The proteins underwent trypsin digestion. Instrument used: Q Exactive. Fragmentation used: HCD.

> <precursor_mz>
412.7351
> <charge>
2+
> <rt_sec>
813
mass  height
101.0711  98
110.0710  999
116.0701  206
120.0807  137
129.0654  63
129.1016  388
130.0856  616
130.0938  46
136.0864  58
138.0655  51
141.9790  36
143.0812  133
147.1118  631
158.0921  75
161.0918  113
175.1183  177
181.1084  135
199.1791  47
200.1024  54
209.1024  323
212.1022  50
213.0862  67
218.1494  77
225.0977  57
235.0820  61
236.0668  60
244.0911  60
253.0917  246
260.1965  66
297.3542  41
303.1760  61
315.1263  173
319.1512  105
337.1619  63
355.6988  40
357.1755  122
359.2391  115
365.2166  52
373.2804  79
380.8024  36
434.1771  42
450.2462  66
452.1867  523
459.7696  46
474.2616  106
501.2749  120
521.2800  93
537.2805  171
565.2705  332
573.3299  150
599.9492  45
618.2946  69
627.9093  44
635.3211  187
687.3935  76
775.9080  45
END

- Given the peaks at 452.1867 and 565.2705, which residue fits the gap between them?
  The separation is 113.0838, consistent with leucine or isoleucine (L/I) at residue mass 113.0841.

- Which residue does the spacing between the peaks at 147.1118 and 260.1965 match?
  Peak-to-peak difference 113.0847; matches leucine or isoleucine (L/I), residue mass 113.0841.

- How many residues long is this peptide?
  A total of 7 residues.

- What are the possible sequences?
  HAQDLIK - firm

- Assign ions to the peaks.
  101.0711 immonium Q, 110.0710 immonium H, 129.1016 y1-H2O, 130.0856 y1-NH3, 147.1118 y1, 181.1084 a2, 200.1024 int. AQ, 209.1024 b2, 244.0911 int. QD, 260.1965 y2, 315.1263 int. AQD, 319.1512 b3-H2O, 337.1619 b3, 357.1755 int. QDL, 373.2804 y3, 434.1771 b4-H2O, 452.1867 b4, 565.2705 b5, 687.3935 y6

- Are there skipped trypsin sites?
  No.

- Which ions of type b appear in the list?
  b2, b3, b4 and b5.

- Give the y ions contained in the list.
  y1, y2, y3 and y6.

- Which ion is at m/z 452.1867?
  Assignment for m/z 452.1867: b4, i.e. the first 4 residues (HAQD), charge 1+.